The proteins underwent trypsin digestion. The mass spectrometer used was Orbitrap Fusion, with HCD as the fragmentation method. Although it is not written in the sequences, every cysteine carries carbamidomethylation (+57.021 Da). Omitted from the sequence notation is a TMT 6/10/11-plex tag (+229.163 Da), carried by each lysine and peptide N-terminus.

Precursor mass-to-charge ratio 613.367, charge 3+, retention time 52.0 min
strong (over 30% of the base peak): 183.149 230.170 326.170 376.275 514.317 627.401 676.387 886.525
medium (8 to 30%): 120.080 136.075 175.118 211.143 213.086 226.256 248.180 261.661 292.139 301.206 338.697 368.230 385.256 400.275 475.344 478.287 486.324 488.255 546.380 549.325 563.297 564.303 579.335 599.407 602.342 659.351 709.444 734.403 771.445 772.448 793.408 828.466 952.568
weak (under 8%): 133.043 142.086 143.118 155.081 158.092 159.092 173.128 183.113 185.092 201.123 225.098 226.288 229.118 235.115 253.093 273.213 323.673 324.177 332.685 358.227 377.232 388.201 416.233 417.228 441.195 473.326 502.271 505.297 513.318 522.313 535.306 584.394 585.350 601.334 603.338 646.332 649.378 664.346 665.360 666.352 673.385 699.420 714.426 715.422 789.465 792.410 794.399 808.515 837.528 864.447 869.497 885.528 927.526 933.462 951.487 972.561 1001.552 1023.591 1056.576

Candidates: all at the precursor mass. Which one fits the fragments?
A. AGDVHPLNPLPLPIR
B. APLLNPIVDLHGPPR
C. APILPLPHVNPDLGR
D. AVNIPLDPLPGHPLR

Answer: D
b and y ions matched in the spectrum: 4 for A, 5 for B, 2 for C and 15 for D.

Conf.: 99%
Peaks accounted for: 155.081 = PG internal; 158.092 = y1-NH3+; 175.118 = y1+; 183.149 = IP-CO internal; 185.092 = DP-CO internal; 201.123 = LD-CO internal; 211.143 = IP internal; 213.086 = DP internal; 229.118 = LD internal; 230.170 = whole tag; 261.661 = y4++; 273.213 = a1+; 292.139 = PGH internal; 301.206 = b1+; 326.170 = PLD internal; 338.697 = y6++; 368.230 = y3-NH3+; 385.256 = y3+; 400.275 = b2+; 486.324 = a3+; 514.317 = b3+; 522.313 = y4+; 579.335 = y5+; 599.407 = a4+; 627.401 = b4+; 676.387 = y6+; 772.448 = y7-NH3+; 789.465 = y7+; 869.497 = y8-NH3+; 886.525 = y8+; 952.568 = b7+; 1001.552 = y9+